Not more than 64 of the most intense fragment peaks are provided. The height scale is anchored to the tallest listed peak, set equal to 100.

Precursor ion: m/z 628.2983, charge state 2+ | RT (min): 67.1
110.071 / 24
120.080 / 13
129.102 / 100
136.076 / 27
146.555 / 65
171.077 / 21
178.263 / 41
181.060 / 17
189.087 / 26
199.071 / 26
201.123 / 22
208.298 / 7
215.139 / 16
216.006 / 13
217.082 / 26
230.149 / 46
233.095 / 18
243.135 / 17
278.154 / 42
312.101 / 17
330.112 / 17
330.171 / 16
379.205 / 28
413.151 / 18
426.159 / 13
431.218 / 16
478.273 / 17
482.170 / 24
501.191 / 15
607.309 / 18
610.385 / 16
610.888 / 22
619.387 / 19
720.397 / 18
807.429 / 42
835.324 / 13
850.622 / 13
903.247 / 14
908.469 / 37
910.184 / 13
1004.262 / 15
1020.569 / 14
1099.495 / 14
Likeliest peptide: ESMTSLEVTKM
Certainty: 0.99
Modified residues: none
Calculated mass: 1254.5836 Da
Error: -1.2 ppm
Bond coverage: 8 of 10
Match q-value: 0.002
Observed mass: 1254.582 Da
Ions assigned:
110.071 / 24 ?
120.080 / 13 ?
129.102 / 100 ?
136.076 / 27 ?
146.555 / 65 ?
171.077 / 21 ?
178.263 / 41 ?
181.060 / 17 ?
189.087 / 26 a2
199.071 / 26 b2-H2O
201.123 / 22 ?
208.298 / 7 ?
215.139 / 16 ?
216.006 / 13 ?
217.082 / 26 b2
230.149 / 46 ?
233.095 / 18 ?
243.135 / 17 ?
278.154 / 42 y2
312.101 / 17 ?
330.112 / 17 b3-H2O
330.171 / 16 ?
379.205 / 28 y3
413.151 / 18 ?
426.159 / 13 ?
431.218 / 16 int TSLE
478.273 / 17 y4
482.170 / 24 ?
501.191 / 15 ?
607.309 / 18 y5
610.385 / 16 ?
610.888 / 22 ?
619.387 / 19 ?
720.397 / 18 y6
807.429 / 42 y7
835.324 / 13 ?
850.622 / 13 ?
903.247 / 14 ?
908.469 / 37 y8
910.184 / 13 ?
1004.262 / 15 ?
1020.569 / 14 ?
1099.495 / 14 ?

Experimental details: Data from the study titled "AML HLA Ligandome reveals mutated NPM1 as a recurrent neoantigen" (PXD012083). Sample from Homo sapiens. Cell lysis, HLA class I capture with W6/32 or HLA-DR capture with L243 on Protein A Sepharose, acetic acid elution, MWCO filtration, C18 StageTip desalting; nanoLC-MS/MS on in-house C18 columns, Orbitrap Elite (patients) or Fusion Lumos (cell lines). The sample: clinical group: acute myeloid leukemia; extract: HLA-bound peptides (immunoprecipitation). The peptides were not produced by a protease digestion step. Acquired with HCD fragmentation.